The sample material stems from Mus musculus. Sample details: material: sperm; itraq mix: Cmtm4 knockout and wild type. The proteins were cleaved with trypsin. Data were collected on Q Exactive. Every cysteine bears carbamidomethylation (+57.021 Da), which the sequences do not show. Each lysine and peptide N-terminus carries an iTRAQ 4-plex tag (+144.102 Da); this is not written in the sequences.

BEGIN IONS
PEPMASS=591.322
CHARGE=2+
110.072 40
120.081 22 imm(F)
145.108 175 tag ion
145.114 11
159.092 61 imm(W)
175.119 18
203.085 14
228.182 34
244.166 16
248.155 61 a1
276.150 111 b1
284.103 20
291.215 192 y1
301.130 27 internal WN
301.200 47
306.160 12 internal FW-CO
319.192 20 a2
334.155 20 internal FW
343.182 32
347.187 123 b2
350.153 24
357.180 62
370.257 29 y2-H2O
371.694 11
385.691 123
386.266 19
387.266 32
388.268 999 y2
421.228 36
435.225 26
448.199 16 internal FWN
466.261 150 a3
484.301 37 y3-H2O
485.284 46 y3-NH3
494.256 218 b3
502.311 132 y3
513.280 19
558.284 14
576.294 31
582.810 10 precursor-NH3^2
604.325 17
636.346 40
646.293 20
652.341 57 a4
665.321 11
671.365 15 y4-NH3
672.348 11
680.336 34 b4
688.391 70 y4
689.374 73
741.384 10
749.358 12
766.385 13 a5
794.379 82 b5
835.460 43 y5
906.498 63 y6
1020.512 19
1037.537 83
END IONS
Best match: MAFWNPK
Confidence in the match: 99%
Also possible: n/a
Mods: only the fixed ones
Calculated mass: 1180.6307 Da
Explained intensity: 75%
Backbone bonds with an ion: 6 of 6
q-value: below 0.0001
Measured neutral mass: 1180.629 Da
Order not shown by the fragments: none